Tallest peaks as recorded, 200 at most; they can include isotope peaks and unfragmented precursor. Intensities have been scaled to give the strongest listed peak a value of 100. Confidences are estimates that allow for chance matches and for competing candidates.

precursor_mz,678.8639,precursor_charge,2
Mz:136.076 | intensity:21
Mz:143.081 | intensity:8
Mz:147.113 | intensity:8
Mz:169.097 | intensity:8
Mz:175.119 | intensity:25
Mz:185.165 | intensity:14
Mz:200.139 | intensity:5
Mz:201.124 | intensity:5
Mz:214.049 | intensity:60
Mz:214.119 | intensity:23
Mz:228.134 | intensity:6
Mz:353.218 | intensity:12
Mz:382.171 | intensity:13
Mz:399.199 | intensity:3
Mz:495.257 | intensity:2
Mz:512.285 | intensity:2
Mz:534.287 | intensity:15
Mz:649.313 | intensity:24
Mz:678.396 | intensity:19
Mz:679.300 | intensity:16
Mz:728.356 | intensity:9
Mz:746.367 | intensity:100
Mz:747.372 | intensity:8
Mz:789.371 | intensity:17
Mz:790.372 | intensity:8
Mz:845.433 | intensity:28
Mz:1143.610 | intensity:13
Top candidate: AAAANIVPN[Deamidated]STGAAK 98%
Mods: deamidation on N9; Formula: C57H97N17O21; Error: +6.4 ppm; Explained intensity: 58%; Bonds covered: 8 of 14; Measured neutral mass: 1355.713 Da; Order not fixed by the main ion series: A4-N5, S10-A14
Peak identities:
m/z 143.08: b2+
m/z 147.11: y1+
m/z 200.14: y2-H2O+
m/z 201.12: y2-NH3+
m/z 214.12: b3+
m/z 228.13: int. NI
m/z 382.17: b5-NH3+
m/z 399.20: b5+
m/z 495.26: b6-NH3+
m/z 512.29: b6+
m/z 534.29: y6+
m/z 649.31: y7+
m/z 728.36: y8-H2O+
m/z 746.37: y8+
m/z 747.37: y8+ isotope
m/z 845.43: y9+
m/z 1143.61: y12+

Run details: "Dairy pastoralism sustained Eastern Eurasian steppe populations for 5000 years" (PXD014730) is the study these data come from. Sample details: organism: Homo sapiens (ancient); material: dental calculus; extract: demineralized, SP3 protein extraction. The protease used was trypsin. Spectrometer: Q Exactive.